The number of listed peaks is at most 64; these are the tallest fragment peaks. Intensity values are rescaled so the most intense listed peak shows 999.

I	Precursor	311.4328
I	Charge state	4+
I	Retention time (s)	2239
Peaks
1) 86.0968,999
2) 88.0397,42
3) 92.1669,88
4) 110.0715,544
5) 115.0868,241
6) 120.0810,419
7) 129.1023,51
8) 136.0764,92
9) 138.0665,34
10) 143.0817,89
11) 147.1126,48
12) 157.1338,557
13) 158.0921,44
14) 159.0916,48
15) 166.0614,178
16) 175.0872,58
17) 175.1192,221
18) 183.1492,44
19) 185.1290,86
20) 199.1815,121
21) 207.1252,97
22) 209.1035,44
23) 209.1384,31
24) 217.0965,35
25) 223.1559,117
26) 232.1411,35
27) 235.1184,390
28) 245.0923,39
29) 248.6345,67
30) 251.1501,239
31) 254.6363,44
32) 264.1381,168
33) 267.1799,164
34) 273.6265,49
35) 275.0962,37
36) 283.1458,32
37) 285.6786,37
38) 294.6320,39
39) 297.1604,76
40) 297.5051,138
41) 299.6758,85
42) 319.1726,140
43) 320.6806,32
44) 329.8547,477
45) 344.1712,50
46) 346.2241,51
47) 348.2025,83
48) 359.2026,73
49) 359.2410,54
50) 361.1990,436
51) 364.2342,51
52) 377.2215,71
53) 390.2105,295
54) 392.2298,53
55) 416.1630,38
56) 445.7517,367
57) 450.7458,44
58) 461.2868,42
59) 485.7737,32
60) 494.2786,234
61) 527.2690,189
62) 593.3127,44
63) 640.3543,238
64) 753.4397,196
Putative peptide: AALPHLLHASGR
Conf.: 99%
PTMs: none
Precursor mass error: +2.3 ppm
Explained intensity: 69%
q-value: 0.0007
From protein: Fatty acid synthase (Fasn, P19096)
Residues: 418-429
Measured neutral mass: 1241.702 Da
Identified fragments: 86.0968: imm. L/I, 110.0715: imm. H, 115.0868: a2, 143.0817: b2, 157.1338: internal AL-CO, 158.0921: y1-NH3, 175.1192: y1, 185.1290: internal AL, 207.1252: internal PH-CO, 209.1035: internal HA, 223.1559: internal HL-CO, 232.1411: y2, 235.1184: internal PH, 251.1501: internal HL, 264.1381: y5++, 297.5051: y8+++, 319.1726: y3, 320.6806: y6++, 329.8547: y9+++, 348.2025: internal LPH, 364.2342: internal HLL, 377.2215: y7++, 390.2105: y4, 445.7517: y8++, 461.2868: internal LPHL, 494.2786: y9++, 527.2690: y5, 640.3543: y6, 753.4397: y7

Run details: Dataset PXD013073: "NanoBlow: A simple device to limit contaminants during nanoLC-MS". The sample was obtained from Mus musculus. Experimental condition: material: brain tryptic digest; dose: 100 ng peptide injected. Enzyme used for proteolysis: trypsin. Instrument and fragmentation method: Q Exactive, HCD.